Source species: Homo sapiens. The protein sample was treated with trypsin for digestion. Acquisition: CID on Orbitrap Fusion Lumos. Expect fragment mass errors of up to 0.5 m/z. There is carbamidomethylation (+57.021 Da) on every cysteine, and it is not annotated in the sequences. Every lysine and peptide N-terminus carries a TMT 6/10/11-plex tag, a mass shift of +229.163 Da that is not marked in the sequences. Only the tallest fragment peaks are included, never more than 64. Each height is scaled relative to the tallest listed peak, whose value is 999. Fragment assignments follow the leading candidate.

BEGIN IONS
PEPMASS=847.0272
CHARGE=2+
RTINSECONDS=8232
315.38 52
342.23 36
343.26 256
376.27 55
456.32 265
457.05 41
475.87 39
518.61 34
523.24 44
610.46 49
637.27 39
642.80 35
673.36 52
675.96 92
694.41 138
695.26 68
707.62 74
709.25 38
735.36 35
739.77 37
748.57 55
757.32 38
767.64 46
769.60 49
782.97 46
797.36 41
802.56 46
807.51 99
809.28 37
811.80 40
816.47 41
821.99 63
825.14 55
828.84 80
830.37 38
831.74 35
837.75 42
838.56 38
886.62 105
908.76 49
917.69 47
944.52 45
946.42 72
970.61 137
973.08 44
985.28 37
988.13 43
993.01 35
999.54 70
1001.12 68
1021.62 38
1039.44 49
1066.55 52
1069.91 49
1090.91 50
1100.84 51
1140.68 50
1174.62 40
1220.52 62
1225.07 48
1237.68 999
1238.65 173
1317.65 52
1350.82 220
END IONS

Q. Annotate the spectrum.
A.
376.27: y1+ +K
523.24: y2+ +F
637.27: y3+ +N
694.41: y4+ +G
807.51: y5+ +I
970.61: y6+ +Y
1140.68: y8+ +GL
1237.68: y9+ +P
1350.82: y10+ +L
675.96: y10++
343.26: b1+ +I
456.32: b2+ +L
610.46: b4+ +PG
886.62: b6+ +LY
1066.55: y7-NH3+
695.26: y4+ 13C
1238.65: y9+ 13C

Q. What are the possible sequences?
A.
- ILPGLYIGNFK (99%)